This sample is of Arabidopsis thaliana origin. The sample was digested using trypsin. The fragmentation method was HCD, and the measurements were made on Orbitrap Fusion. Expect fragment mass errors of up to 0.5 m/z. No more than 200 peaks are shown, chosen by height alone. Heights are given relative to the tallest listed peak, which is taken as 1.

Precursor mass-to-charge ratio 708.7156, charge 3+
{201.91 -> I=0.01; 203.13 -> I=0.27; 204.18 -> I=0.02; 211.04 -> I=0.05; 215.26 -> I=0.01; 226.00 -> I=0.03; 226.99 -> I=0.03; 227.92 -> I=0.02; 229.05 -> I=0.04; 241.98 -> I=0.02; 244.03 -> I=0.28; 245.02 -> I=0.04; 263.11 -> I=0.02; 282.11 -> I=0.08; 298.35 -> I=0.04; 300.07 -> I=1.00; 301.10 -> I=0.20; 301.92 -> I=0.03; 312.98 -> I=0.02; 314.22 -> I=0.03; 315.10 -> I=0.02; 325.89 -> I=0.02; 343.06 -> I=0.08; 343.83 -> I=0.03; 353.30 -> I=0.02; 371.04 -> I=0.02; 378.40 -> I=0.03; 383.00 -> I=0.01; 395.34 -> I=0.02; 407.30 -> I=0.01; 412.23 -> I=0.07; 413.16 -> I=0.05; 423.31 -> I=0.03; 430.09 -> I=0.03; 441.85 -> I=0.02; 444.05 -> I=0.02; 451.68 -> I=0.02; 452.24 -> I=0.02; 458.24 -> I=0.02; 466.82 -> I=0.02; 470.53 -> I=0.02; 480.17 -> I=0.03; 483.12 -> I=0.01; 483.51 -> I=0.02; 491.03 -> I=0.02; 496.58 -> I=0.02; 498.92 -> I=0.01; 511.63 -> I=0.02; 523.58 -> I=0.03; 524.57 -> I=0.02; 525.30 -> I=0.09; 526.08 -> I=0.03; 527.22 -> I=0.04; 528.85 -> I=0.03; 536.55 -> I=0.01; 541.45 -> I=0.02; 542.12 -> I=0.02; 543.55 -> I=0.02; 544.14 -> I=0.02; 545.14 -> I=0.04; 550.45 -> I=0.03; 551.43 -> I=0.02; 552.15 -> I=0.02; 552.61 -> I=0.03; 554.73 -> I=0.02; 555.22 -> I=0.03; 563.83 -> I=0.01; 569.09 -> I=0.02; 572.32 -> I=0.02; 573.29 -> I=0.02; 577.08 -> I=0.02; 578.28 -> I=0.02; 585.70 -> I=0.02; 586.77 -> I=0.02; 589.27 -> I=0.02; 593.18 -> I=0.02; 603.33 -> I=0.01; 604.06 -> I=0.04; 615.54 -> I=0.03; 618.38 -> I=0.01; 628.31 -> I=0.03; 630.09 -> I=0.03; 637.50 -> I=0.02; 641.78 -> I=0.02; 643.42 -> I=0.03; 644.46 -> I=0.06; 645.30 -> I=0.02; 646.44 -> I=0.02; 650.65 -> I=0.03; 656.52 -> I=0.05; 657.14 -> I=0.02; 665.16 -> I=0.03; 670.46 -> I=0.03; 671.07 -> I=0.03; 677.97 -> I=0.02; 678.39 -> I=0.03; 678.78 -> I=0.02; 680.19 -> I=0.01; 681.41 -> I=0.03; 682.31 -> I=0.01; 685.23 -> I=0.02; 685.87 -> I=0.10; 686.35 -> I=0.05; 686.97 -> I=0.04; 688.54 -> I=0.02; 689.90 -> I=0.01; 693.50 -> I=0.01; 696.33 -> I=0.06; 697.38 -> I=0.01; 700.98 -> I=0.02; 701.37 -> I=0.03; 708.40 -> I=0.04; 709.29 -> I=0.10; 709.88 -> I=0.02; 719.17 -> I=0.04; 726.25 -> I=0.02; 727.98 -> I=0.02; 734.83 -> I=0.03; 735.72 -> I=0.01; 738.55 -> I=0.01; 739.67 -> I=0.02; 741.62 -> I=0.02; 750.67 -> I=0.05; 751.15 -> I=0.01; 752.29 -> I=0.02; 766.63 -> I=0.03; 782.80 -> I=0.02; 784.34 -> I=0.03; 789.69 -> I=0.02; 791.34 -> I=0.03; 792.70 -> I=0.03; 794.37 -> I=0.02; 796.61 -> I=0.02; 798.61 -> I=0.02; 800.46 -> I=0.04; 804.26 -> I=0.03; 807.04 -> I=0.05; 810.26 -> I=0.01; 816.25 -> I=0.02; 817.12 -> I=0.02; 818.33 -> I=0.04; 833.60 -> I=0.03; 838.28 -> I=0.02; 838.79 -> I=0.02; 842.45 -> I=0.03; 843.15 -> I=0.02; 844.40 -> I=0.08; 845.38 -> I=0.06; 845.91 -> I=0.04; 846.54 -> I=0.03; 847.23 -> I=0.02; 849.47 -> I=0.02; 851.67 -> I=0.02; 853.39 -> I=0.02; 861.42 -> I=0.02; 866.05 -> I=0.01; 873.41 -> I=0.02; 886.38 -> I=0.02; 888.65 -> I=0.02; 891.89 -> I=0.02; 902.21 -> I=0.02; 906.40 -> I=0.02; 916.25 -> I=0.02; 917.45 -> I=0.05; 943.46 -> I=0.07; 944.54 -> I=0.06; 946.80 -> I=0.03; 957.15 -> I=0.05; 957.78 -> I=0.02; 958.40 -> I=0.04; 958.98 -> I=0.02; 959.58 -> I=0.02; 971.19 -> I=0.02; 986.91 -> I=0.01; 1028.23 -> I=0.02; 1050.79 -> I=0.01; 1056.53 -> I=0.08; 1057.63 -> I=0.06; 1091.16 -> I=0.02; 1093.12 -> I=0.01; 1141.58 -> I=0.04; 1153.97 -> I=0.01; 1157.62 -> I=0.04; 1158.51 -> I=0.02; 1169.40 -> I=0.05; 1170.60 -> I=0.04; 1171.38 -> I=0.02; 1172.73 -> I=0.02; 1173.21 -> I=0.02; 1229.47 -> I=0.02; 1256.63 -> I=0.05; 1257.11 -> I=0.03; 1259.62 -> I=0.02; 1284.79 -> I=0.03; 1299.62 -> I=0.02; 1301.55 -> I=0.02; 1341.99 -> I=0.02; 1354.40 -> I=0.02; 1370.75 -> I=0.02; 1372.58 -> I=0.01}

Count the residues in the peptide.
Length: 20 residues.

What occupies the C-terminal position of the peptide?
Serine, S.

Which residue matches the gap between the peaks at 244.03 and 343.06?
The spacing of 99.03 matches valine (V), whose residue mass is 99.07.

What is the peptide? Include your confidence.
  DQVSIIPFRGDAAEVLLPPS - very strong, 99%

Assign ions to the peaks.
- y2, 203.13
- y3, 300.07
- b2, 244.03
- b3, 343.06
- b4, 430.09
- b9, 1056.53
- b13^2, 685.87
- y3-18, 282.11
- b2-18, 226.00
- b5-18, 525.30
- b9 isotope, 1057.63

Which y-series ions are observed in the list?
y2 and y3.